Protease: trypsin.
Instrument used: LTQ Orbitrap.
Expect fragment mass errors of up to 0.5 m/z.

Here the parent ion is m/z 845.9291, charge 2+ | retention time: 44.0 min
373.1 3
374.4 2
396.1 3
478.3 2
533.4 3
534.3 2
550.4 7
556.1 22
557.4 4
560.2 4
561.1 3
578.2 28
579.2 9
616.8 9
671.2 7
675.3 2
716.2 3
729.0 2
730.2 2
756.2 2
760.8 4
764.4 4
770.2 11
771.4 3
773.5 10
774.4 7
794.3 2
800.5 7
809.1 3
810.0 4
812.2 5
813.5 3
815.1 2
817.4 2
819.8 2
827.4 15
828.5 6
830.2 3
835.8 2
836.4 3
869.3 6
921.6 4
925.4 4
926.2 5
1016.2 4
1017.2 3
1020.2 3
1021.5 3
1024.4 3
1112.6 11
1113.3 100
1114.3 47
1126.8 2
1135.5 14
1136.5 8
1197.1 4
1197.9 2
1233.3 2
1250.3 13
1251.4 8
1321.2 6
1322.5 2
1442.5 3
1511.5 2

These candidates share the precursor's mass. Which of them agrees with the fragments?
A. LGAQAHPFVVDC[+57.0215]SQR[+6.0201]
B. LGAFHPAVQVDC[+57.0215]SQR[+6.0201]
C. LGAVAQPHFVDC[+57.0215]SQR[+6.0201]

Best fit: A
For the b and y ions, the match counts are 16 for A, 10 for B and 10 for C.

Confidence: secure
Peak labels: y3 (396.1), y4 (556.1), b6-H2O (560.2), b6 (578.2), b6 iso1 (579.2), y10-H2O(2+) (616.8), y5 (671.2), b7 (675.3), y13(2+) (760.8), y6 (770.2), a8 (794.3), y7 (869.3), y9 (1113.3), y9 iso1 (1114.3), b11 (1135.5), b11 iso1 (1136.5), y10 (1250.3), y10 iso1 (1251.4)